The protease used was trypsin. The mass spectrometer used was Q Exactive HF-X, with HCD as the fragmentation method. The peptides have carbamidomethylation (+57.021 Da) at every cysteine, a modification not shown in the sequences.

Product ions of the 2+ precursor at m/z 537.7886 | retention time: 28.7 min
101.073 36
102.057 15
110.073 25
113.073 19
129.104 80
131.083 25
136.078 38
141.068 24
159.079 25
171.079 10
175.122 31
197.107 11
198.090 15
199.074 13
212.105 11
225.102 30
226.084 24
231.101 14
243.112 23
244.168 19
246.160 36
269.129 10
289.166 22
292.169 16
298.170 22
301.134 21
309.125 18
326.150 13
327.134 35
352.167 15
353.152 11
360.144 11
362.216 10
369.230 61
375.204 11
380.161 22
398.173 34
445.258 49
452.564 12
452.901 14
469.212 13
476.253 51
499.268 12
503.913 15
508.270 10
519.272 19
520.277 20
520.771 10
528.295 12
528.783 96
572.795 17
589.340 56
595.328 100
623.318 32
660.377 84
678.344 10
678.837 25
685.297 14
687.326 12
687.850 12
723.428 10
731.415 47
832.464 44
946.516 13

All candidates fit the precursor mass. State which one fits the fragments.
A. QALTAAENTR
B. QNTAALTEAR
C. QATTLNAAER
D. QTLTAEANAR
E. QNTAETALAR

Candidate B, QNTAALTEAR. Number of matched b and y ions: 1 for A, 9 for B, 2 for C, 2 for D and 6 for E.

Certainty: very high, 99%
Peak labels: a1 at 101.073, immonium E at 102.057, y1 at 175.122, b2-H2O at 225.102, b2-NH3 at 226.084, b2 at 243.112, y2 at 246.160, b3-H2O at 326.150, b3-NH3 at 327.134, y3 at 375.204, b4-NH3 at 398.173, b5-NH3 at 469.212, y4 at 476.253, precursor-H2O++ at 528.783, y5 at 589.340, y6 at 660.377, y7 at 731.415, y8 at 832.464, y9 at 946.516